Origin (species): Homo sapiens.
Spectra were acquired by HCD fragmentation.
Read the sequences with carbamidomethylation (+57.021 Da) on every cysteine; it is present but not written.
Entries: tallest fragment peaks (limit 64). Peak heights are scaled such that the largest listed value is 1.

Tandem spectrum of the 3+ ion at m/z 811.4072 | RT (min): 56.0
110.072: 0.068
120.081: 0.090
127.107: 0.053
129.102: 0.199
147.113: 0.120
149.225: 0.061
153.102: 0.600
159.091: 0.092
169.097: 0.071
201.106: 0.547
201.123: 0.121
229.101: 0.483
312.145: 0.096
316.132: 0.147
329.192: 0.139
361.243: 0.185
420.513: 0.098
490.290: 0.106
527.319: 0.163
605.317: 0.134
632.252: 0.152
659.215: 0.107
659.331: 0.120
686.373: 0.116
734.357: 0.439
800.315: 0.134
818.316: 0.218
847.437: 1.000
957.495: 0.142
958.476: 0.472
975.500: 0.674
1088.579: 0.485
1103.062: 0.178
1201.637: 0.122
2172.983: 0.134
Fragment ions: y1 +K = 147.113; y3 +TL = 361.243; y4 +E = 490.290; y5 +D = 605.317; y6 +E = 734.357; y7 +L = 847.437; y8 +Q = 975.500; y9 +L = 1088.579; b2 +PM = 229.101; b3 +S = 316.132; b6 +GGW[Oxidation] = 632.252; b8 +GE = 818.316; b20 = 2172.983; y1-H2O = 129.102; y8-H2O = 957.495; y8-NH3 = 958.476; b8-H2O = 800.315; a2 = 201.106; immonium W = 159.091
Rank 1: PMSGGW[Oxidation]GEGKDLLLQLEDETLK
Conf.: 0.55
Next best: PM[Oxidation]SGGWGEGKDLLLQLEDETLK (0.45)
Source protein: Amyloid beta precursor protein binding family B member 1 (APBB1, O00213)
Species: Homo sapiens